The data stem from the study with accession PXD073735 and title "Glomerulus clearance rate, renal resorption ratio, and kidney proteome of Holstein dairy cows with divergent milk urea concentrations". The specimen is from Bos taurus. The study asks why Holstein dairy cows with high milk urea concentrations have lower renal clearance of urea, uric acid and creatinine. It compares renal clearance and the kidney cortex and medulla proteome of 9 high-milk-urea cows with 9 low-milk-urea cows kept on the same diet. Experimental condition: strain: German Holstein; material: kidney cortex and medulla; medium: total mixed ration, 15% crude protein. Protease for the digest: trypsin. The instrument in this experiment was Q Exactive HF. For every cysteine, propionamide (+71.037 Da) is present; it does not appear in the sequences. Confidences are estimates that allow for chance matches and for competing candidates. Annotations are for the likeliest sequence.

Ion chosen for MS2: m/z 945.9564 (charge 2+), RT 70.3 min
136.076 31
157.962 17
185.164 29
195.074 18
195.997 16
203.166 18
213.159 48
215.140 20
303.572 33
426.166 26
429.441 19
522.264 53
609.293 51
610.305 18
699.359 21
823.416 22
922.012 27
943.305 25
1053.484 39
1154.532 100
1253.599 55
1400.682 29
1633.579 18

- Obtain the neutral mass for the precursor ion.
  Take the m/z, subtract 1.00728, multiply what remains by 2, and you get 1889.898 Da.

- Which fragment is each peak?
  immonium Y = 136.076 | a2 = 185.164 | b2 = 213.159 | internal TI = 215.140 | internal YDF = 426.166 | y4 = 522.264 | y5 = 609.293 | y7 = 823.416 | y9 = 1053.484 | y10 = 1154.532 | y11 = 1253.599 | y12 = 1400.682

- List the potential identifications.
  VLYDFVTDDTISPYSR (99%)

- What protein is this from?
  Sphingolipid delta(4)-desaturase DES1 (DEGS1, Q3ZBY7), residues 296 to 311.

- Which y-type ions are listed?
  y4, y5, y7, y9, y10, y11 and y12.

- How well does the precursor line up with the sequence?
  A theoretical m/z of 945.9596 puts the error at -3.4 ppm.

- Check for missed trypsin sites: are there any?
  None were missed.